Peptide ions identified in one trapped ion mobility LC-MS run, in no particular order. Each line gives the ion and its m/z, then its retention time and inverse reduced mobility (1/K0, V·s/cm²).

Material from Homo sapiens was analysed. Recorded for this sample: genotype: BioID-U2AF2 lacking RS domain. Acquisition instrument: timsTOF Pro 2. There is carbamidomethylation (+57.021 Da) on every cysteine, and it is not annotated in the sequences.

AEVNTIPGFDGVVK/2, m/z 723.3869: 69.9 min, 1/K0 1.032
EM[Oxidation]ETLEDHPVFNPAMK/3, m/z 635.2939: 58.5 min, 1/K0 1.005
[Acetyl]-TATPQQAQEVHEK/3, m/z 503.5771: 31.1 min, 1/K0 0.822
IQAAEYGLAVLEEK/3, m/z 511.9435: 76.4 min, 1/K0 0.852
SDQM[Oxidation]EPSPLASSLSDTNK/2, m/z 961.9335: 55.6 min, 1/K0 1.142
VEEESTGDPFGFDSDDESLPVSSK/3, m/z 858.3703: 77.4 min, 1/K0 0.977
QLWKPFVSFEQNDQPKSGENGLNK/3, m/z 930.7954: 68.2 min, 1/K0 1.192
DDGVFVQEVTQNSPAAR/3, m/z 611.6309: 67.0 min, 1/K0 0.857
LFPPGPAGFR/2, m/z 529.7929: 63.9 min, 1/K0 0.851
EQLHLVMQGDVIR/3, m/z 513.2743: 62.6 min, 1/K0 0.811
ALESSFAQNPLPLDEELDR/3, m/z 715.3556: 83.1 min, 1/K0 0.901
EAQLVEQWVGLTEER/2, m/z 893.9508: 83.8 min, 1/K0 1.101
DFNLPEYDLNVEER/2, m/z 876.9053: 80.6 min, 1/K0 1.099
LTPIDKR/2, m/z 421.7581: 43.6 min, 1/K0 0.792
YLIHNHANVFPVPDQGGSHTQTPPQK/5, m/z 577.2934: 50.5 min, 1/K0 0.968
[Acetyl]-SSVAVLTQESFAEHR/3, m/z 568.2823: 71.9 min, 1/K0 0.838
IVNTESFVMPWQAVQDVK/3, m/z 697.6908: 91.4 min, 1/K0 0.982
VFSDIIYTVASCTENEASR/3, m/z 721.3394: 87.4 min, 1/K0 0.966
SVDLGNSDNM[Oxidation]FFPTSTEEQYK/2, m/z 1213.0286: 72.2 min, 1/K0 1.269
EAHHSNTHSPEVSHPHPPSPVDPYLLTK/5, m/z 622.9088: 49.8 min, 1/K0 0.957
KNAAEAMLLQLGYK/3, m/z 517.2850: 72.0 min, 1/K0 0.851
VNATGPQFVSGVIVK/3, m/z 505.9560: 67.6 min, 1/K0 0.837
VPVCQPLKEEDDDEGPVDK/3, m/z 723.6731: 48.8 min, 1/K0 0.939
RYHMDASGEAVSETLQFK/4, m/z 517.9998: 58.0 min, 1/K0 0.882
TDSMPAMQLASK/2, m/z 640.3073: 55.7 min, 1/K0 0.953
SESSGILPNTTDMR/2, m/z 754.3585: 57.1 min, 1/K0 1.026
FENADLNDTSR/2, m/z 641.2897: 38.5 min, 1/K0 0.954
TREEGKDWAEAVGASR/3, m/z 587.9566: 38.6 min, 1/K0 0.856
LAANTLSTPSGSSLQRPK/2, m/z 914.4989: 46.8 min, 1/K0 1.160
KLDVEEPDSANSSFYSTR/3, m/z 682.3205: 55.4 min, 1/K0 0.898
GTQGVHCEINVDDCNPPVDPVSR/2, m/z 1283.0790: 57.9 min, 1/K0 1.297
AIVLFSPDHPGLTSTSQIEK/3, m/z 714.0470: 71.3 min, 1/K0 0.927
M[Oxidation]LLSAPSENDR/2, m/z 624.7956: 43.6 min, 1/K0 0.959
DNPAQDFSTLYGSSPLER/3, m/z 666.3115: 81.9 min, 1/K0 0.970
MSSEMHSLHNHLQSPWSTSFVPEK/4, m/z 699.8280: 61.4 min, 1/K0 0.929
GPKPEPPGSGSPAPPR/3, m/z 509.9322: 31.2 min, 1/K0 0.863
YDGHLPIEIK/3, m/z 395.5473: 58.1 min, 1/K0 0.725
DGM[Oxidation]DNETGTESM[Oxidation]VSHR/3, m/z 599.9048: 27.9 min, 1/K0 0.892
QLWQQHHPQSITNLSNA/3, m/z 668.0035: 55.6 min, 1/K0 0.891
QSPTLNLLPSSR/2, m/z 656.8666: 63.8 min, 1/K0 0.970
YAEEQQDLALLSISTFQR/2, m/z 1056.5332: 87.8 min, 1/K0 1.226
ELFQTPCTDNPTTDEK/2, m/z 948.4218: 57.9 min, 1/K0 1.163
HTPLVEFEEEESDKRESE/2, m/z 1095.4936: 51.3 min, 1/K0 1.239
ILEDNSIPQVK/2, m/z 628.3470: 56.6 min, 1/K0 0.959
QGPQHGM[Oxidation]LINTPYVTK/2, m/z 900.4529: 49.0 min, 1/K0 1.131
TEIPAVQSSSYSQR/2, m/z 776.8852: 47.8 min, 1/K0 1.059
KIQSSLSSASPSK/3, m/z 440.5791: 27.5 min, 1/K0 0.798
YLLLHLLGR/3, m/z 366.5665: 77.5 min, 1/K0 0.790